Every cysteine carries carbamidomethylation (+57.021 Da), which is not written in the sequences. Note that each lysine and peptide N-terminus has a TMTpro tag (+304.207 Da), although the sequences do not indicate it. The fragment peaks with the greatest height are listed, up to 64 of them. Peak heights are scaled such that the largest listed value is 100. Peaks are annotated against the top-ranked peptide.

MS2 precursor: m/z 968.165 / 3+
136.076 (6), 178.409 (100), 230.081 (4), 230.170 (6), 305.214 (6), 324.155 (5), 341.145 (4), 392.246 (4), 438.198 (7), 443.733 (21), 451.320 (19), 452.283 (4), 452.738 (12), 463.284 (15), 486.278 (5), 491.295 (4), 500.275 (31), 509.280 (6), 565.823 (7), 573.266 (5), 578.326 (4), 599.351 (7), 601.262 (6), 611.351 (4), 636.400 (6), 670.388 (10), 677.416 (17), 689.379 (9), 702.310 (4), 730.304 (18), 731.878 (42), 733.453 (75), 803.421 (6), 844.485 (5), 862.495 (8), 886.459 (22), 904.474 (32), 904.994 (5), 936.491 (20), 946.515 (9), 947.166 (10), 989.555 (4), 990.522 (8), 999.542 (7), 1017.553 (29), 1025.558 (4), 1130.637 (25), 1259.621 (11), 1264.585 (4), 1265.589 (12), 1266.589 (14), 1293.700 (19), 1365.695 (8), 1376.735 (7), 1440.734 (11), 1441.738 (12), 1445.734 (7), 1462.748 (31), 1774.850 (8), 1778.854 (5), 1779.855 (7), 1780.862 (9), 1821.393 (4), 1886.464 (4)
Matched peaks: 733.453 = y4 | 731.878 = y10 2+ | 904.474 = b7 | 1462.748 = y10 | 1017.553 = b8 | 1130.637 = b9 | 886.459 = b7-H2O | 451.320 = y1 | 1293.700 = b10 | 730.304 = internal PPENYE | 463.284 = b2 | 1441.738 = b11 iso1 | 1440.734 = b11 | 689.379 = b4 | 862.495 = y5 | 1365.695 = y9 | 1376.735 = b11-CH4SO | 1445.734 = y10-NH3 | 999.542 = b8-H2O | 438.198 = internal PPEN | 803.421 = b6 | 601.262 = internal PPENY | 136.076 = immonium Y | 636.400 = y3 | 305.214 = cleaved tag | 324.155 = internal PPE | 844.485 = y5-H2O | 1025.558 = y6 | 989.555 = a8 | 392.246 = b1 | 341.145 = internal PEN
Top candidate: SAPEGGTIIYM(+15.99)PPENYEPGQK (confident, 99%)
Modifications: oxidation on M11
Formula: C117[13C]14H202N26[15N]4O41S
Calculated monoisotopic mass: 2901.4716 Da
Explained intensity: 55%
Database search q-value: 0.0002
From protein: Receptor-interacting serine/threonine-protein kinase 2 (RIPK2, O43353)
Organism: Homo sapiens

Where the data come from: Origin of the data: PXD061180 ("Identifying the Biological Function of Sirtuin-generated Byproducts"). Sample species: Homo sapiens. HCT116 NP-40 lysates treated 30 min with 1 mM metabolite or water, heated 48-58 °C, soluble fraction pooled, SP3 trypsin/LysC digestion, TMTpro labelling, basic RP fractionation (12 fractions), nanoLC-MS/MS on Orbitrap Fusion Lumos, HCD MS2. Conditions of this sample: strain: HCT116; material: cell lysate; extract: soluble fraction after 48-58 °C heat gradient; multiplexed treatments: water control, O-acetyl-ADP-ribose, ADP-ribose, nicotinamide, NAD, AMP (1 mM each). The peptides result from digestion with trypsin. Spectra were recorded on Orbitrap Fusion Lumos using HCD fragmentation.